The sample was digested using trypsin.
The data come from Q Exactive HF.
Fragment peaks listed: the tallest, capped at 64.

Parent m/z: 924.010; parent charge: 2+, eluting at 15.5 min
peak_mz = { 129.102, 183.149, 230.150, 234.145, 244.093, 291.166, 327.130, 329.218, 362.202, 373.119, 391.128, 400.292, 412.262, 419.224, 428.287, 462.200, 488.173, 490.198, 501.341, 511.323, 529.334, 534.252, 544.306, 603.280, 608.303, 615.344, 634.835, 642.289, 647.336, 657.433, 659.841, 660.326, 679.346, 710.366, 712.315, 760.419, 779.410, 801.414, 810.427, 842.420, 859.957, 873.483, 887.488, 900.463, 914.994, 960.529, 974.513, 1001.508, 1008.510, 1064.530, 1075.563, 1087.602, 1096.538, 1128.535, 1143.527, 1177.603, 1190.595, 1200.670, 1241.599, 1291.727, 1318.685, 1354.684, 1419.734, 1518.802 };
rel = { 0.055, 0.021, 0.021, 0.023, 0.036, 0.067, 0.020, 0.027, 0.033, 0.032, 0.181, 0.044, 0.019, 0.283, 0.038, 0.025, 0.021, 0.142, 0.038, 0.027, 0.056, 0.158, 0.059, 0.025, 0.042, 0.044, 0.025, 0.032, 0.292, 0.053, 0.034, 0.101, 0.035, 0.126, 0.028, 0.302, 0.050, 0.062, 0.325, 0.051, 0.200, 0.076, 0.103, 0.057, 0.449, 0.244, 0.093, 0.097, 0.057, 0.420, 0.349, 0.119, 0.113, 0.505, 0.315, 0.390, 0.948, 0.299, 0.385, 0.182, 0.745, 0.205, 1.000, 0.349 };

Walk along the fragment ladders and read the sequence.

Precursor (2+) at m/z 924.010: neutral mass 1846.005 Da.

y series | from C-terminus | start H2O + H+ (19.018):
y2 234.145: +215.127 = tentatively K + S, order unknown
y3 291.166: +57.021 = G
y4 362.202: +71.036 = A
y5 419.224: +57.022 = G
y6 534.252: +115.028 = D
y7 647.336: +113.084 = L/I
y8 760.419: +113.083 = L/I
y10 960.529: +200.110 = tentatively L/I + S, or T + V, order unknown
y11 1075.563: +115.034 = D
y12 1190.595: +115.032 = D
y13 1318.685: +128.090 = K
y14 1419.734: +101.049 = T
y15 1518.802: +99.068 = V
From the last y ion to the intact peptide (MH+): 328.21 = an unassigned stretch

For the b series, read from the N-terminus and start from a proton (1.007):
b? 329.218: +328.211 = an unassigned stretch
b? 428.287: +99.069 = V
b? 529.334: +101.047 = T
b? 657.433: +128.099 = K
b? 887.488: +230.055 = perhaps D + D
b? 974.513: +87.025 = S
b? 1087.602: +113.089 = L/I
b? 1200.670: +113.068 = L/I

What the steps support is <328.211>VTKDDSLLLDGAG<215.127>; they leave the rest open. L stands for leucine or isoleucine, which have the same mass.

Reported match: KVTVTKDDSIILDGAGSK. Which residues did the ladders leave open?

The gap of 328.211 is KVT, calculated 328.211.
The gap of 215.127 is SK, calculated 215.127.
The whole peptide comes to 1846.005 Da, against 1846.005 measured.

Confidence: high
Fragment ions: {"y1-H2O": 129.102, "int TK": 230.150, "y2": 234.145, "int DGA": 244.093, "y3": 291.166, "b3": 329.218, "y4": 362.202, "a4": 400.292, "y5": 419.224, "b4": 428.287, "a5": 501.341, "b5-H2O": 511.323, "b5": 529.334, "y6": 534.252, "b10++": 544.306, "y7": 647.336, "b6": 657.433, "y13++": 659.841, "y14++": 710.366, "y8": 760.419, "y16-H2O++": 801.414, "y16++": 810.427, "y17++": 859.957, "b8": 887.488, "p-H2O++": 914.994, "y10": 960.529, "b9": 974.513, "y11": 1075.563, "b10": 1087.602, "y12": 1190.595, "b11": 1200.670, "y13": 1318.685, "y14": 1419.734, "y15": 1518.802}